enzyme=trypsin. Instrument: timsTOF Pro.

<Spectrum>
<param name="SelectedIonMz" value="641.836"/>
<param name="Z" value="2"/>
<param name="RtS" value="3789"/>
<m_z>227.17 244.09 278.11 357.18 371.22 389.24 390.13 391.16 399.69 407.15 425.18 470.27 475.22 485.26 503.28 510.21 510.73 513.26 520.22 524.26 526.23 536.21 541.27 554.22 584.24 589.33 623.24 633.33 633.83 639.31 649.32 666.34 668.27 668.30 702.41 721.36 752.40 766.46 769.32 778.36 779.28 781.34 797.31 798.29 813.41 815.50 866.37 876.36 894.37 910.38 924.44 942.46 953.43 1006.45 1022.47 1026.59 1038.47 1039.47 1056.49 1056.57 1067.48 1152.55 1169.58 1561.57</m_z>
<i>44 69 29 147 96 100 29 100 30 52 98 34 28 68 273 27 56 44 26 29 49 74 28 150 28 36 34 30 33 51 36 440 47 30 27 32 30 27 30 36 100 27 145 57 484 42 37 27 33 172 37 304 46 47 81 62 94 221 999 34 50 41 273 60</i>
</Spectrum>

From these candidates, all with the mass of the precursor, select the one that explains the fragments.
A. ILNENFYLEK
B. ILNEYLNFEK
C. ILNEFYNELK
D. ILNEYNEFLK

The answer is C.

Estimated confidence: almost certain, 99%
Annotation: b2+ at 227.17; int NE at 244.09; int YN at 278.11; int LNE at 357.18; y3-H2O+ at 371.22; y3+ at 389.24; int NEF at 391.16; int YNE at 407.15; int FYN at 425.18; b4+ at 470.27; y4+ at 503.28; int NEFY at 554.22; p-NH3++ at 633.33; y5-NH3+ at 649.32; y5+ at 666.34; y6+ at 813.41; y7-H2O+ at 924.44; y7+ at 942.46; b8-NH3+ at 1006.45; y8-NH3+ at 1039.47; y8+ at 1056.49; y9-NH3+ at 1152.55; y9+ at 1169.58